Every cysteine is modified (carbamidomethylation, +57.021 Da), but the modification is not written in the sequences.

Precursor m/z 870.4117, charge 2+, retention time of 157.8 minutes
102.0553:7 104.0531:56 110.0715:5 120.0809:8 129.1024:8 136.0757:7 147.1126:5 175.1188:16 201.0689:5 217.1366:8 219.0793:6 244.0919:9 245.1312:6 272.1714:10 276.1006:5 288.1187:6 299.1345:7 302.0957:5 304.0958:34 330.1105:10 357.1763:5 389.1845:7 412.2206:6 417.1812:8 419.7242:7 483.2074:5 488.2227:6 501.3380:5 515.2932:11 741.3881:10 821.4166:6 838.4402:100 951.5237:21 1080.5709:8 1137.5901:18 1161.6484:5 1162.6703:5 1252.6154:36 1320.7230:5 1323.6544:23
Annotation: 175.12 y1; 272.17 y2; 515.29 y5; 741.39 y7; 838.44 y8; 419.72 y8^2; 951.52 y9; 1080.57 y10; 1137.59 y11; 1252.62 y12; 1323.65 y13; 304.10 b3; 417.18 b4; 821.42 y8-NH3; 276.10 a3; 389.18 a4; 217.14 internal-ML-CO; 244.09 internal-AN(deam)G; 245.13 internal-ML; 302.10 internal-N(deam)GE; 357.18 internal-LAN(deam)G; 102.06 immonium E; 104.05 immonium M
Candidate: GDMLAN(deam)GELPPEAATPR - firm
Mods: deamidation on N6; Theoretical neutral mass: 1738.8196 Da; Matched intensity: 80%; Bonds covered: 11 of 16; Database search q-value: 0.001; Protein's organism: Bordetella bronchiseptica; Stretches of unproven order: G1-M3, P11-E12, A13-T15

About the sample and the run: Sampled organism(s): Bordetella bronchiseptica. The digestion used trypsin. The measurements were made on Q Exactive.